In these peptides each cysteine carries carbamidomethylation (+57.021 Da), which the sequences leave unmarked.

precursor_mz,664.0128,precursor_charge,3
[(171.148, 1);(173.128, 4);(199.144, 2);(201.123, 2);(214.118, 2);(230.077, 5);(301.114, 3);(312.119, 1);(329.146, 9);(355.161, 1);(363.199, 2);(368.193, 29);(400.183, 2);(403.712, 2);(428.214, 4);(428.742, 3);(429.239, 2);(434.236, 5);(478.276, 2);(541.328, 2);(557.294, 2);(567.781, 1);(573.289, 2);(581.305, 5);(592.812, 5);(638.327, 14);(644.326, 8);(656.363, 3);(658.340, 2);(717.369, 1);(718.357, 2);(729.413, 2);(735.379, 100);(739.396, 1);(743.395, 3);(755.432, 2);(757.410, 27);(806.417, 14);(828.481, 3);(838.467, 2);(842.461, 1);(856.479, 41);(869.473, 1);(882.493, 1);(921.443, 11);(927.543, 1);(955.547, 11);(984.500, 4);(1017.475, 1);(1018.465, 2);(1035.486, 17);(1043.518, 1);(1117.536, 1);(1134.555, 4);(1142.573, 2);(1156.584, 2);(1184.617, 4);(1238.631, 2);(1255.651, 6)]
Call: SLDKEAIVVNDAPGFATSR, 99%
Formula: C86H140N24O30; Explained intensity: 93%; Cleavages seen: 13 of 18; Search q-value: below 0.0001; Source protein: 3-hydroxybutyryl-CoA dehydrogenase (fadB23, A0A0D8FX34)
Peaks accounted for: y7 735.379 | b8 856.479 | y7++ 368.193 | b7 757.410 | y10 1035.486 | y8 806.417 | y6 638.327 | b9 955.547 | y9 921.443 | internal VND 329.146 | b6 644.326 | b12 1255.651 | b11++ 592.812 | y5 581.305 | internal ND 230.077 | y4 434.236 | internal VVND 428.214 | a2 173.128 | y11 1134.555 | b11 1184.617 | internal NDA 301.114 | a8 828.481 | b8++ 428.742 | y8++ 403.712 | b9++ 478.276 | internal VN 214.118 | y3 363.199 | y10-NH3 1018.465 | b5 573.289 | internal VNDA 400.183 | b12-NH3 1238.631 | b8-H2O 838.467 | b2 201.123 | y7-NH3 718.357 | a7 729.413 | p-NH3+++ 658.340 | internal VV 199.144 | y7-H2O 717.369 | y10-H2O 1017.475 | b7-H2O 739.396 | y11-NH3 1117.536 | internal VV-CO 171.148 | y11++ 567.781

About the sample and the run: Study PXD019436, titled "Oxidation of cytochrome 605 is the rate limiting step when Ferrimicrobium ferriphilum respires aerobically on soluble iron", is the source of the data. The material is from Ferrimicrobium acidiphilum DSM 19497. Sample details: strain: DSM 19497; material: cells. Digestion was done with trypsin. Instrument: Orbitrap Fusion; fragmentation: HCD.